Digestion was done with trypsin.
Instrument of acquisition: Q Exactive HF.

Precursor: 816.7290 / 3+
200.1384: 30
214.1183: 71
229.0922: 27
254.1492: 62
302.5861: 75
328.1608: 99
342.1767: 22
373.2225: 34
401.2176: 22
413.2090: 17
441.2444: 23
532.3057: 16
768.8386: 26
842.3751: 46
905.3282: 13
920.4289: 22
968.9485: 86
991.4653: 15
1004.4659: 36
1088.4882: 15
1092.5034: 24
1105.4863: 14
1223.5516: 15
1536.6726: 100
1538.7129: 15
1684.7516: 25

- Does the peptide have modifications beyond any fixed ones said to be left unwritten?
  No, none to report.

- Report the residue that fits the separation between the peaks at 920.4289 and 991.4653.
  Here the gap is 71.0364, a match for alanine (A) with its residue mass of 71.0371.

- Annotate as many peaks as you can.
  y4+ at 532.3057 | y8+ at 920.4289 | y9+ at 991.4653 | y10+ at 1092.5034 | y11+ at 1223.5516 | y14+ at 1536.6726 | y14++ at 768.8386 | y15++ at 842.3751 | y18++ at 968.9485 | y19++ at 1004.4659 | b2+ at 214.1183 | b3+ at 328.1608 | b4+ at 441.2444 | NN internal at 229.0922 | PGV internal at 254.1492 | NNI internal at 342.1767 | PGVF internal at 401.2176

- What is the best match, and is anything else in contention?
  VNNIAPGVFPSEMTAGESDEKQK
Assignment confidence: high

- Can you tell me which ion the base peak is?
  The peak at m/z 1536.6726 is y14+: the last 14 residues (PSEMTAGESDEKQK), charge 1+.